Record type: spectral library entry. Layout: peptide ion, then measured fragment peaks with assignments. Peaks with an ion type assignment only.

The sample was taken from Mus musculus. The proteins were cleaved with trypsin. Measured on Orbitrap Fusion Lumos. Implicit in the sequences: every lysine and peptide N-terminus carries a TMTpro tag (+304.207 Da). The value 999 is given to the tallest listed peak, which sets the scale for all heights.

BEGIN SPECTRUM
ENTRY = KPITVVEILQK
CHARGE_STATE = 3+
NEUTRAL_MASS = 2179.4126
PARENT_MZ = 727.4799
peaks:
(183.148,31)[internal-PI-CO]  (211.144,25)[internal-PI]
(305.214,188)[tag ion]  (312.191,32)[internal-PIT]
(451.319,455)[y1]  (510.328,32)[internal-PITVV]
(515.846,30)[b4-H2O++]  (562.351,124)[y2-NH3]
(565.379,71)[b5-H2O++]  (579.378,333)[y2]
(639.370,31)[internal-PITVVE]  (692.461,362)[y3]
(737.515,441)[b1]  (805.545,140)[y4]
(865.552,26)[b10++]  (916.576,32)[y5-H2O]
(919.656,77)[a3]  (934.588,164)[y5]
(947.652,133)[b3]  (1033.653,102)[y6]
(1048.699,265)[b4]  (1090.712,30)[prec++]
(1119.772,122)[a5]  (1132.721,36)[y7]
(1147.767,367)[b5]  (1233.767,55)[y8]
(1246.835,405)[b6]  (1347.881,80)[a7]
(1375.877,999)[b7]  (1443.906,149)[y10]
(1488.962,229)[b8]  (1602.040,31)[b9]
END SPECTRUM
Match confidence: confident, 99%

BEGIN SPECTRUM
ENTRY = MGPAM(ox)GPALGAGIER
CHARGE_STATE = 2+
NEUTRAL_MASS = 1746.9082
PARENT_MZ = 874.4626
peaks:
(158.092,48)[y1-NH3]  (175.118,567)[y1]
(226.118,107)[internal-GPA]  (287.134,77)[y2-NH3]
(304.161,73)[y2]  (305.214,533)[tag ion]
(408.259,394)[a1]  (436.254,999)[b1]
(457.240,42)[y4-NH3]  (474.266,138)[y4]
(493.276,555)[b2]  (545.304,93)[y5]
(562.333,71)[a3]  (585.299,117)[y6-NH3]
(590.328,80)[b3]  (602.323,219)[y6]
(633.371,151)[a4]  (661.365,352)[b4]
(715.409,114)[y7]  (744.402,166)[b5-CH4SO]
(801.423,159)[b6-CH4SO]  (808.399,144)[b5]
(865.424,183)[b6]  (883.498,296)[y9]
(898.477,57)[b7-CH4SO]  (923.489,55)[y10-NH3]
(940.520,660)[y10]  (969.513,183)[b8-CH4SO]
(1023.556,296)[y11-CH4SO]  (1033.512,66)[b8]
(1082.600,75)[b9-CH4SO]  (1087.554,58)[y11]
(1094.592,95)[y12-CH4SO]  (1139.622,58)[b10-CH4SO]
(1146.588,54)[b9]  (1191.645,543)[y13-CH4SO]
(1248.668,941)[y14-CH4SO]  (1255.649,56)[y13]
(1267.677,43)[b12-CH4SO]  (1312.667,162)[y14]
END SPECTRUM
Match confidence: confident, 99%